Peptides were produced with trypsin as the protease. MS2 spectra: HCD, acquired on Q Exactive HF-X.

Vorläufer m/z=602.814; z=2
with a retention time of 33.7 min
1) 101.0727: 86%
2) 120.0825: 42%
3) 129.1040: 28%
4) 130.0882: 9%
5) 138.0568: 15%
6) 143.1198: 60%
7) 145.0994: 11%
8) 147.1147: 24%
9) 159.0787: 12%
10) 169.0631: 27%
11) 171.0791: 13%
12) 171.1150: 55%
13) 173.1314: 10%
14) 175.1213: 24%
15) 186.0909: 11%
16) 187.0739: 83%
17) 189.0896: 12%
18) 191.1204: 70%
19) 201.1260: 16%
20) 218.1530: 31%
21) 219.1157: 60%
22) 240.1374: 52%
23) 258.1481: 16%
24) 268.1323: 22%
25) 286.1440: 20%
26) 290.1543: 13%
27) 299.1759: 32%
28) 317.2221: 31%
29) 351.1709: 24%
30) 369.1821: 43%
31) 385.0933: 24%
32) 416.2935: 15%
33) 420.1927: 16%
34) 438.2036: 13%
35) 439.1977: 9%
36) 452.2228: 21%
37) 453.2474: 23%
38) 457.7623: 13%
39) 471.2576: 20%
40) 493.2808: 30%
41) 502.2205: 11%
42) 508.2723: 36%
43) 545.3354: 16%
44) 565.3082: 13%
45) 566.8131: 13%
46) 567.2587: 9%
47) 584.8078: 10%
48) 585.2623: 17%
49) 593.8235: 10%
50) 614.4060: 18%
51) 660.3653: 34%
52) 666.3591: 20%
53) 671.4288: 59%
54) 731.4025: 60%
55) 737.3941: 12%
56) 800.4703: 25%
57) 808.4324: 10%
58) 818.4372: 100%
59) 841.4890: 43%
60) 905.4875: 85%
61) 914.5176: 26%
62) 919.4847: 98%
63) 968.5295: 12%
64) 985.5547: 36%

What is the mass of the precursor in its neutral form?
Taking the proton mass 1.00728 off the m/z and then multiplying by 2 gives 1203.613 Da.

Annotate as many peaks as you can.
129.1040 [y1-H2O], 130.0882 [y1-NH3], 147.1147 [y1], 159.0787 [a2], 169.0631 [b2-H2O], 187.0739 [b2], 201.1260 [y2-NH3], 218.1530 [y2], 258.1481 [a3], 268.1323 [b3-H2O], 286.1440 [b3], 317.2221 [y3], 369.1821 [b4-H2O], 416.2935 [y4], 545.3354 [y5], 660.3653 [y6], 731.4025 [y7], 818.4372 [y8], 919.4847 [y9]

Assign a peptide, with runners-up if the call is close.
EGVTSADEVVAK (0.99)
Further peaks fit a co-eluting peptide: AVQPAATLAM[+15.9949]SK/2 at m/z 602.33, with 171.1150 [b2], 299.1759 [b3], 452.2228 [y4], 565.3082 [y5], 666.3591 [y6], 737.3941 [y7], 808.4324 [y8], 905.4875 [y9]